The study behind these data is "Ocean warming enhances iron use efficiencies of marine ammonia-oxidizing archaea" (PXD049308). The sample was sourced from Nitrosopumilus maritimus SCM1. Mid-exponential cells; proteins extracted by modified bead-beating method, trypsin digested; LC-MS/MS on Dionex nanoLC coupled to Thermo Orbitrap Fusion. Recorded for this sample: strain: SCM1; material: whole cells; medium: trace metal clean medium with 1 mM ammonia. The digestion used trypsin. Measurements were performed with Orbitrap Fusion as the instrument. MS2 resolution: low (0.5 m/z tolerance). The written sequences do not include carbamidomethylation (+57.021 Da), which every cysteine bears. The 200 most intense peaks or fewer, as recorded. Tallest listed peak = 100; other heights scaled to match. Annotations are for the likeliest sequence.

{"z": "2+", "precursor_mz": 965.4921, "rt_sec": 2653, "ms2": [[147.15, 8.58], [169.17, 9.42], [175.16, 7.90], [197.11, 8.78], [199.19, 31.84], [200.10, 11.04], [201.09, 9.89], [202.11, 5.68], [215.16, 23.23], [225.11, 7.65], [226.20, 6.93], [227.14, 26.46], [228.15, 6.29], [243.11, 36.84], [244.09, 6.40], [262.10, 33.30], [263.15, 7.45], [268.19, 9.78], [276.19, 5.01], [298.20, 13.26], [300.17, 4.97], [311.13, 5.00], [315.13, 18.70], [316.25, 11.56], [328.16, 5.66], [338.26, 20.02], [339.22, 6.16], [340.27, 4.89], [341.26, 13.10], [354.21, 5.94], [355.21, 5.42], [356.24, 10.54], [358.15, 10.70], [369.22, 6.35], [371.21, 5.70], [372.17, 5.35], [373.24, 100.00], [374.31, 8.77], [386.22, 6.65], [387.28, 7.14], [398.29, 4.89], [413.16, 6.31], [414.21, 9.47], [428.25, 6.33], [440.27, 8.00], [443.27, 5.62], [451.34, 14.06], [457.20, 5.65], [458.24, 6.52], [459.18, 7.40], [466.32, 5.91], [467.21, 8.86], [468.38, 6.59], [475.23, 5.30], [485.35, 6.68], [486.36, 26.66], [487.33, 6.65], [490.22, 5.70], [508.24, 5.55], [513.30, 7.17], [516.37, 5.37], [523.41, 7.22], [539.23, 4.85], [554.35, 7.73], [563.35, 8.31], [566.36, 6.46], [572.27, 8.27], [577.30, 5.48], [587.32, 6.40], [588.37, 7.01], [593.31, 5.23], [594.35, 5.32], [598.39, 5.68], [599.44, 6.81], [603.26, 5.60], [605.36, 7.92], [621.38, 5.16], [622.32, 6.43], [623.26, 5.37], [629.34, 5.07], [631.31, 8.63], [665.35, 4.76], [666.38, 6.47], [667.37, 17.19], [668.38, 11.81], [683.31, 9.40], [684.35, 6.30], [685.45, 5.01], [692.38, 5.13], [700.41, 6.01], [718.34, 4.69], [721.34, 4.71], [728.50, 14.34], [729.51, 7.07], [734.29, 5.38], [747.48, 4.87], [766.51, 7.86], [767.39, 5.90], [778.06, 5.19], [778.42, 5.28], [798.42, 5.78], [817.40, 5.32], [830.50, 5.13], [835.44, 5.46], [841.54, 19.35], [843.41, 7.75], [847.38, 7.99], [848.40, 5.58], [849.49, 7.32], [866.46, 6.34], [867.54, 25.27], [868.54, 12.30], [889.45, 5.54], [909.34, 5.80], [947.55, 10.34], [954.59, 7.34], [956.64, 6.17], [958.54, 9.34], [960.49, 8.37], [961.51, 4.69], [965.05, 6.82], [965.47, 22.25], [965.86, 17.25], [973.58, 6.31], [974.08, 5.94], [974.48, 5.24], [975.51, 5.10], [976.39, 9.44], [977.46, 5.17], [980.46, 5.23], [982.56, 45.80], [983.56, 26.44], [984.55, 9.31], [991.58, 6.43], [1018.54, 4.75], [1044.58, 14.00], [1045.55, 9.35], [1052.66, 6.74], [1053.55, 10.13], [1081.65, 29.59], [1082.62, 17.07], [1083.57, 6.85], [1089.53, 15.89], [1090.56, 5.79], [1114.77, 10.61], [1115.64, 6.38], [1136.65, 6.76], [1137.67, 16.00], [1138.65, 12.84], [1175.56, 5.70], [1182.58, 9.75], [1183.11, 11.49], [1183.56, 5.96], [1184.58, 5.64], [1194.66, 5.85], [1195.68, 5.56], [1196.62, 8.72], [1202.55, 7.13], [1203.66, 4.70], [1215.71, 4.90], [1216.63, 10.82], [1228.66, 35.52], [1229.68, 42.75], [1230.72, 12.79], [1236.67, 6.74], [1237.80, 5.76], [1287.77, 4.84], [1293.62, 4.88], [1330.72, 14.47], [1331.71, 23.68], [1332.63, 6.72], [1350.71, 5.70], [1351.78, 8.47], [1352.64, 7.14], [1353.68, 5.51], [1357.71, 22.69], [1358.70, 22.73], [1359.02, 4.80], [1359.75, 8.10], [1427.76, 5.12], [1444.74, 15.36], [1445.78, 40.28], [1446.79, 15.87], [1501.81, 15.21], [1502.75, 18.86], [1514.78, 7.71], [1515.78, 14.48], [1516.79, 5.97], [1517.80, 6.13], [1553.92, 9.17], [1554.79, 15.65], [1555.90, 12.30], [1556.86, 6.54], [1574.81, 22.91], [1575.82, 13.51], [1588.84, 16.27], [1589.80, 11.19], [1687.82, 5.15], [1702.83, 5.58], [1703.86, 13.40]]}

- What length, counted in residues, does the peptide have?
  Number of residues: 16.

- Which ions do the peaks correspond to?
  147.15 (y1 +K) | 276.19 (y2 +E) | 373.24 (y3 +P) | 486.36 (y4 +I) | 599.44 (y5 +I) | 728.50 (y6 +E) | 841.54 (y7 +I) | 954.59 (y8 +I) | 1114.77 (y9 +C) | 1229.68 (y10 +D) | 1330.72 (y11 +T) | 1445.78 (y12 +D) | 1574.81 (y13 +E) | 1687.82 (y14 +L) | 243.11 (b2 +EL) | 356.24 (b3 +L) | 485.35 (b4 +E) | 976.39 (b8) | 1089.53 (b9 +I) | 1202.55 (b10 +I) | 1331.71 (b11 +E) | 1444.74 (b12 +I) | 1427.76 (y12-H2O) | 225.11 (b2-H2O) | 338.26 (b3-H2O) | 467.21 (b4-H2O) | 683.31 (b6-H2O) | 798.42 (b7-H2O) | 215.16 (a2) | 457.20 (a4) | 572.27 (a5) | 374.31 (y3 13C) | 487.33 (y4 13C) | 729.51 (y6 13C) | 977.46 (b8 13C) | 1090.56 (b9 13C) | 1115.64 (y9 13C) | 1203.66 (b10 13C) | 1230.72 (y10 13C) | 1332.63 (b11 13C) | 1446.79 (y12 13C) | 1575.82 (y13 13C)

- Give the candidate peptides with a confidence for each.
  ELLEDTDCIIEIIPEK - 0.99

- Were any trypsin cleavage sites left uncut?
  None present.